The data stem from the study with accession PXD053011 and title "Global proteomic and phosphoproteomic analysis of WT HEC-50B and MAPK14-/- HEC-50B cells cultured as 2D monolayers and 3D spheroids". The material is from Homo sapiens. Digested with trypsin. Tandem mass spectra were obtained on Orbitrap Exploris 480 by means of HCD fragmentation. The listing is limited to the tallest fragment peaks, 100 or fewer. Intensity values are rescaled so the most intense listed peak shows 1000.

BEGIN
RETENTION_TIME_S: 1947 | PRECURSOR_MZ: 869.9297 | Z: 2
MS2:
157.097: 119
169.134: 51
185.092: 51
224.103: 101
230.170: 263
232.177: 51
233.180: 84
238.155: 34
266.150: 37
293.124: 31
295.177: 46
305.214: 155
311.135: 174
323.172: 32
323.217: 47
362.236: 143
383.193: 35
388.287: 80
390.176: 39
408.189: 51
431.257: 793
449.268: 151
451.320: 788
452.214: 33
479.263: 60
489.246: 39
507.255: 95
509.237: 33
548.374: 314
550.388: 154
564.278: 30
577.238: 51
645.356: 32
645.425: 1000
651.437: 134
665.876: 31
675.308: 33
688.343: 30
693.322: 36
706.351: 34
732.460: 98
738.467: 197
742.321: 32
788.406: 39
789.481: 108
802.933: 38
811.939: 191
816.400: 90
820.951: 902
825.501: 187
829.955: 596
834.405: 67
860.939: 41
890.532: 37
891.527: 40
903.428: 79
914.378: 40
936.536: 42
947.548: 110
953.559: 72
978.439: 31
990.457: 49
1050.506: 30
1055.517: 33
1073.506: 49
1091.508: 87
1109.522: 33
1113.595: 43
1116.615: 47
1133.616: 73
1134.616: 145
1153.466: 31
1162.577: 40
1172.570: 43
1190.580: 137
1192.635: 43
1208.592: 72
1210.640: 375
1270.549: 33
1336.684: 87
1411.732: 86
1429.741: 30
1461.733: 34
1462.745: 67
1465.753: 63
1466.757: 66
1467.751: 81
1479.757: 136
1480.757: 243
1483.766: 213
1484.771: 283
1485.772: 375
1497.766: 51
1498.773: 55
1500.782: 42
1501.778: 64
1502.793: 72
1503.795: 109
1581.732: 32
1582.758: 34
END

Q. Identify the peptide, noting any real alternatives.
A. [TMTpro]-GS[Phospho]PC[Carbamidomethyl]QSSTVK[TMTpro], 0.90

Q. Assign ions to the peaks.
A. 305.21: whole tag | 362.24: b1 | 431.26: b2-H3PO4 | 451.32: y1 | 550.39: y2 | 651.44: y3 | 688.34: b4-H3PO4 | 738.47: y4 | 816.40: b5-H3PO4 | 820.95: precursor-H3PO4 2+ | 825.50: y5 | 860.94: precursor-H2O 2+ | 903.43: b6-H3PO4 | 914.38: b5 | 936.54: y6-NH3 | 953.56: y6 | 990.46: b7-H3PO4 | 1091.51: b8-H3PO4 | 1113.60: y7 | 1190.58: b9-H3PO4 | 1192.64: y8-H2O | 1210.64: y8 | 1270.55: b9-H2O